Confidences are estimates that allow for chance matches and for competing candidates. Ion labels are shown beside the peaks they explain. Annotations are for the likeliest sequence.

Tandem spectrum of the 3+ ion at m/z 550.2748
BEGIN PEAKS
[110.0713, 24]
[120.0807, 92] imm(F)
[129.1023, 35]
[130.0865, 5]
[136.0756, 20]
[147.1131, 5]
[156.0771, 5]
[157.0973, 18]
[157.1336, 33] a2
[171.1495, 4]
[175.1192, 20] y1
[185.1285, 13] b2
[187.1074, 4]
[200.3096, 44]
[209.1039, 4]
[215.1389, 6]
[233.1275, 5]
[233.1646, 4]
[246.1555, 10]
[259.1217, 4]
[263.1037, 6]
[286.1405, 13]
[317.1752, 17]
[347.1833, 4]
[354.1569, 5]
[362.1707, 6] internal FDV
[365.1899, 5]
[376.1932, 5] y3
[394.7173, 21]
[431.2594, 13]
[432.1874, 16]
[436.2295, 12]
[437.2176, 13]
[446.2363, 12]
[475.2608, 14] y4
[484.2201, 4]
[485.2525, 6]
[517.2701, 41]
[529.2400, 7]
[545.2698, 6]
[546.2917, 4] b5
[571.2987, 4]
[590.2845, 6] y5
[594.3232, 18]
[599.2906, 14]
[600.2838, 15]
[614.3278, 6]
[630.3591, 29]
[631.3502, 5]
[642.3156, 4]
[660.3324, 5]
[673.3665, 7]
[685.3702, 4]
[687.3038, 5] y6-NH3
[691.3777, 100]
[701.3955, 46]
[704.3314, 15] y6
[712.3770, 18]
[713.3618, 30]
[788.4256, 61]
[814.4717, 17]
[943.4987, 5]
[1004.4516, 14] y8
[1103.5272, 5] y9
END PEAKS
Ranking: {"AIFDVVNWNDVNSR": 0.99}
Formula: C73H109N21O23
Theoretical neutral mass: 1647.8005 Da
Mass error: +1.2 ppm
Species: Apis mellifera
Precursor neutral mass: 1647.803 Da
Order not fixed by the main ion series: A1-I2, F3-V5, N7-W8, N12-S13
Looks chimeric with: NLHAYLFPPYGNIK (3+, m/z 549.63): 147.1131 [y1] | 365.1899 [b3] | 431.2594 [y4] | 436.2295 [b4] | 594.3232 [y5] | 599.2906 [b5] | 691.3777 [y6] | 712.3770 [b6] | 788.4256 [y7]

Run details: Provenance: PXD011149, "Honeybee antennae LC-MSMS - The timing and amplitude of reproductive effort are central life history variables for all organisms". organism=Apis mellifera. Proteins were subjected to digestion with trypsin. Spectra were acquired on Q Exactive.